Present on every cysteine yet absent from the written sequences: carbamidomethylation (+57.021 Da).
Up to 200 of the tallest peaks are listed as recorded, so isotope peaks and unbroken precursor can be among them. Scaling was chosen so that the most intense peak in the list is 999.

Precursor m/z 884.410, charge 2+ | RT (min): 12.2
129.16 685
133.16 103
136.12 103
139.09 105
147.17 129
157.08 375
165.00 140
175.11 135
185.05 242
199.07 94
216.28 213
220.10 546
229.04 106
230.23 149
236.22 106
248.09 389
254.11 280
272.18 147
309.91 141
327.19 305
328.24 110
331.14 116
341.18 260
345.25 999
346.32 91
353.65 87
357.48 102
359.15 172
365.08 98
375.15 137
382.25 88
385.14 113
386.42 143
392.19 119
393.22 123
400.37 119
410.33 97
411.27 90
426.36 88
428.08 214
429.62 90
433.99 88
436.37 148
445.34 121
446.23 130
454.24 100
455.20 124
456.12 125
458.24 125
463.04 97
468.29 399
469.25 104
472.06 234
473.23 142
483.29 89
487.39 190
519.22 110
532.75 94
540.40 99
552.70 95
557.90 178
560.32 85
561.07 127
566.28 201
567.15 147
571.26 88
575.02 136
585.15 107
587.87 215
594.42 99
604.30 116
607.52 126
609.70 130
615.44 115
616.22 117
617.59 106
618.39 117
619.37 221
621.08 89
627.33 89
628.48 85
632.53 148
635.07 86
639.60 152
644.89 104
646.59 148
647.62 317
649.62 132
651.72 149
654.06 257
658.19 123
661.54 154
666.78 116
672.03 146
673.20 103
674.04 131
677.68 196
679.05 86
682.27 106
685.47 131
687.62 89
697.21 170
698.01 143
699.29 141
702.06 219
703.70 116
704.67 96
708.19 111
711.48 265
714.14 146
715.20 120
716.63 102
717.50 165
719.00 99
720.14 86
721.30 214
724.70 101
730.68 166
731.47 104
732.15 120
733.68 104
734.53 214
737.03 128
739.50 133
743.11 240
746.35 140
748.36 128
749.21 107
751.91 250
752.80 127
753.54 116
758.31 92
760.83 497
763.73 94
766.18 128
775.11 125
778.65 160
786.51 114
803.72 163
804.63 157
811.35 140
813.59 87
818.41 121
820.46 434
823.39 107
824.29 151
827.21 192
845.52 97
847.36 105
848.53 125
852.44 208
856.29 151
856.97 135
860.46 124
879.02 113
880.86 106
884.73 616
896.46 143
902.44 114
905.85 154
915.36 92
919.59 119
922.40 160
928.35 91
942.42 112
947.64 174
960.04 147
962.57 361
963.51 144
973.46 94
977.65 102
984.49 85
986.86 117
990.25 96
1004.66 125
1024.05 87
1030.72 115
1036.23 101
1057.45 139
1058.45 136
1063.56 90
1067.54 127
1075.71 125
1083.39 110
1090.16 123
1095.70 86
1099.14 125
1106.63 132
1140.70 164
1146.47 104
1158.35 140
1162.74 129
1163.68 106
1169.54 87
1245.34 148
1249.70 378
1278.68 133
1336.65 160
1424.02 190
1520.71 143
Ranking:
#1 CSPSSSSINNSSSKPTK | high, 99%
Modifications: only the fixed ones | Formula: C69H118N22O30S | Explained intensity: 20% | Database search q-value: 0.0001 | From protein: Ataxin-7 (ATXN7, O15265) | Location: 839-855 | Organism: Homo sapiens | Order not fixed by the main ion series: C1-S2, P3-S4, S13-K14, P15-T16
Annotated peaks: 147.17 [y1] | 345.25 [y3] | 560.32 [y5] | 647.62 [y6] | 734.53 [y7] | 848.53 [y8] | 962.57 [y9] | 1075.71 [y10] | 1162.74 [y11] | 1249.70 [y12] | 1336.65 [y13] | 248.09 [b2] | 519.22 [b5] | 129.16 [y1-H2O] | 327.19 [b3-H2O] | 902.44 [b9-H2O] | 133.16 [a1] | 220.10 [a2] | 760.83 [y15++ or b15++] | 1520.71 [b15 or y15] | 963.51 [y9 13C] | 1163.68 [y11 13C]

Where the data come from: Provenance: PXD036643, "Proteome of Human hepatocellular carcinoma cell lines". Species of origin: Homo sapiens. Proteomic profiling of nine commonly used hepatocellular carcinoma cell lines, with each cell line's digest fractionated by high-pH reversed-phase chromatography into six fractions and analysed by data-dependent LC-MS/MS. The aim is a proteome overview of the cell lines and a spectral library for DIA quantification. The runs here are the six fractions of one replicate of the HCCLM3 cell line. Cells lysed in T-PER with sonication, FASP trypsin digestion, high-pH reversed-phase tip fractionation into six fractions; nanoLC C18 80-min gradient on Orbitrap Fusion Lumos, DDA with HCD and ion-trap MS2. Digest: trypsin. The fragmentation method was HCD. Fragment m/z values are accurate only to about 0.5.